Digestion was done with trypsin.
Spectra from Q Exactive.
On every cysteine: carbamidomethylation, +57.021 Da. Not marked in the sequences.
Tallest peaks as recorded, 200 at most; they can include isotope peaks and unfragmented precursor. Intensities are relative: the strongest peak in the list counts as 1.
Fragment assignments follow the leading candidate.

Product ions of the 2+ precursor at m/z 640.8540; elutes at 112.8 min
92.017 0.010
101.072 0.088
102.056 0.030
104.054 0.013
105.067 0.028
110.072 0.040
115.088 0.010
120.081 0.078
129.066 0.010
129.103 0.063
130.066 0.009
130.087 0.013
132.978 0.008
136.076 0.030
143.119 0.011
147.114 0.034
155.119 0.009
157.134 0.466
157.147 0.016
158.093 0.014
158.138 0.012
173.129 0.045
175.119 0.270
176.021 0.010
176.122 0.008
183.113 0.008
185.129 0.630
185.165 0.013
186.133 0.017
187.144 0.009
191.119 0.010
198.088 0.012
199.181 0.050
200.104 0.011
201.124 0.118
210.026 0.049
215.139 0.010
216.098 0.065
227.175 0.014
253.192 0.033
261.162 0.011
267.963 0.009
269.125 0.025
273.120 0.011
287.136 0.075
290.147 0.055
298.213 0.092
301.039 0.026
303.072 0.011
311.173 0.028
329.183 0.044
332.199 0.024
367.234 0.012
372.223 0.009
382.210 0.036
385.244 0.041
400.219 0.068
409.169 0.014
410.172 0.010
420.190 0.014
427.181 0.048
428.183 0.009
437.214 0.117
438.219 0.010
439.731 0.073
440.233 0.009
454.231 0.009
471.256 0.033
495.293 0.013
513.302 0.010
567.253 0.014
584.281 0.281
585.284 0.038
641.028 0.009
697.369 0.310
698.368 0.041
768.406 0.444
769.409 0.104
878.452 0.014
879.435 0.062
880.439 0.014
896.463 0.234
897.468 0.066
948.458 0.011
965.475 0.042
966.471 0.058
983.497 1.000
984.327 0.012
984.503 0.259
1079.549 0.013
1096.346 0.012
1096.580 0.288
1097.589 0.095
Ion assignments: y1 +R = 175.119, y2 +D = 290.147, y3 +F = 437.214, y4 +F = 584.281, y5 +L = 697.369, y6 +A = 768.406, y7 +Q = 896.463, y8 +S = 983.497, y9 +I = 1096.580, b2 +AL = 185.129, b3 +I = 298.213, b4 +S = 385.244, b5 +Q = 513.302, y1-NH3 = 158.093, y2-NH3 = 273.120, y3-NH3 = 420.190, y4-NH3 = 567.253, y7-H2O = 878.452, y7-NH3 = 879.435, y7-H2O++ = 439.731, y8-NH3 = 966.471, y9-NH3 = 1079.549, b4-H2O = 367.234, b5-H2O = 495.293, a2 = 157.134, internal IS-CO = 173.129, internal IS-H2O = 183.113, internal SQ-H2O = 198.088, internal LI-CO = 199.181, internal QA = 200.104, internal IS = 201.124, internal SQ = 216.098, internal LI = 227.175, internal LF = 261.162, internal SQA-H2O = 269.125, internal SQA = 287.136, internal ISQ-H2O = 311.173, internal ISQ = 329.183, internal ALF = 332.199, internal ISQA = 400.219, internal FFD = 410.172, Imm-Q = 101.072, Imm-F = 120.081, a2 M+1 = 158.138, y1 M+1 = 176.122, b2 M+1 = 186.133, y3 M+1 = 438.219, y7-H2O++ M+1 = 440.233, y4 M+1 = 585.284, y5 M+1 = 698.368, y6 M+1 = 769.409, y7-NH3 M+1 = 880.439, y7 M+1 = 897.468, y8 M+1 = 984.503, y9 M+1 = 1097.589
Best match: ALISQALFFDR, probability 0.99
Bonds covered: 9 of 10 | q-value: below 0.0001 | Order taken from the database: A1-L2